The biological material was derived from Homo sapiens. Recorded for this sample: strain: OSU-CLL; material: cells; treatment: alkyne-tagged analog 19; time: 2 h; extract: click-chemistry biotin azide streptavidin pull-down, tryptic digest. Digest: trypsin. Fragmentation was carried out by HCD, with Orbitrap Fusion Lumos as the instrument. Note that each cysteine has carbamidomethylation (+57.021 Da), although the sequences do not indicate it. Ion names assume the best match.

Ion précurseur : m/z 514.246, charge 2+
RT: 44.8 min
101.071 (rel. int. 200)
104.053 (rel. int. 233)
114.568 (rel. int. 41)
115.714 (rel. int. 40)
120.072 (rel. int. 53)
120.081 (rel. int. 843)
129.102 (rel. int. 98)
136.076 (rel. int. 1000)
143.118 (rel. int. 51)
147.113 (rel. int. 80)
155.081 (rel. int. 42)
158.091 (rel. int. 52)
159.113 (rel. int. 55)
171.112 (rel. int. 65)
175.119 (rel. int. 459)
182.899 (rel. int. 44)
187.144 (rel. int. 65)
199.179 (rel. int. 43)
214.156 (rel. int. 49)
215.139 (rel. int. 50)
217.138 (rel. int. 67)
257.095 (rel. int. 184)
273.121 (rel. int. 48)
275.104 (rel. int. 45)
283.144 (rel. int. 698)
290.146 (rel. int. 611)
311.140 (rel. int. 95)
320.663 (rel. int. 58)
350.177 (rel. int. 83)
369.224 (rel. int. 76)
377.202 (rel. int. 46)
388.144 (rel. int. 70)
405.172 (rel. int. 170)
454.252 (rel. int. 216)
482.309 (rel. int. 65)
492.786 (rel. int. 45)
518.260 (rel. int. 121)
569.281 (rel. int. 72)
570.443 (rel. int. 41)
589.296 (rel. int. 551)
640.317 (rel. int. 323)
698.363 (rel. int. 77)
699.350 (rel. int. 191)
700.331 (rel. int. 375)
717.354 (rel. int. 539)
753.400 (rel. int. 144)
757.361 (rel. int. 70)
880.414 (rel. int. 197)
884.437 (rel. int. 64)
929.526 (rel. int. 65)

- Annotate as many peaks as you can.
  175.12 y1, 290.15 y2, 405.17 y3, 518.26 y4, 589.30 y5, 717.35 y6, 880.41 y7, 311.14 b2, 158.09 y1-NH3, 273.12 y2-NH3, 388.14 y3-NH3, 699.35 y6-H2O, 700.33 y6-NH3, 350.18 y6-H2O++, 283.14 a2, 101.07 Q immonium, 120.08 F immonium, 136.08 Y immonium

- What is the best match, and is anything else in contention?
  1. FYQALDDR (confidence 99%)

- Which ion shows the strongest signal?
  m/z 136.076: Y immonium, the immonium ion of tyrosine.